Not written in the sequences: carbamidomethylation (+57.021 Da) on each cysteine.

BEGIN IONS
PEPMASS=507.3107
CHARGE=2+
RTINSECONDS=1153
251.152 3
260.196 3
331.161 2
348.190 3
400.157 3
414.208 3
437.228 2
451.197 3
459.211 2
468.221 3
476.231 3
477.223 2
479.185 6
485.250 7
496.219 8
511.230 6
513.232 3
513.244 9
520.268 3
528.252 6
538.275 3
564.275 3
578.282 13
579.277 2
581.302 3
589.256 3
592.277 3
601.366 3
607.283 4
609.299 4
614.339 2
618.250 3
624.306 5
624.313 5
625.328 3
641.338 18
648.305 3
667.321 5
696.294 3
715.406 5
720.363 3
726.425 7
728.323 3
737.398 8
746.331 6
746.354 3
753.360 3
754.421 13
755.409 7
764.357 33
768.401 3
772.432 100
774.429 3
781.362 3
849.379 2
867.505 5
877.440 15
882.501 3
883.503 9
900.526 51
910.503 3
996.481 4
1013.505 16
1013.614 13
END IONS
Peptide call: IKGNNNLIK (confidence 99%)
Molecular formula: C44H80N14O13; Theoretical neutral mass: 1012.6029 Da; Cleavages seen: 7 of 8; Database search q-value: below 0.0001
Annotated peaks: 772.43: y7 | 900.53: y8 | 641.34: b6 | 1013.61: prec | 754.42: b7 | 883.50: y8-NH3 | 737.40: b7-NH3 | 755.41: y7-NH3 | 726.43: a7 | 715.41: y6 | 624.31: b6-NH3 | 867.51: b8 | 414.21: KGNN internal | 400.16: GNNN internal | 601.37: y5 | 260.20: y2

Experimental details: The sample is from Chryseobacterium nematophagum. Sample conditions: material: culture supernatant (secreted proteins); genotype: wild type; time: overnight culture; extract: TCA precipitation. Digested with trypsin. Acquired on timsTOF HT.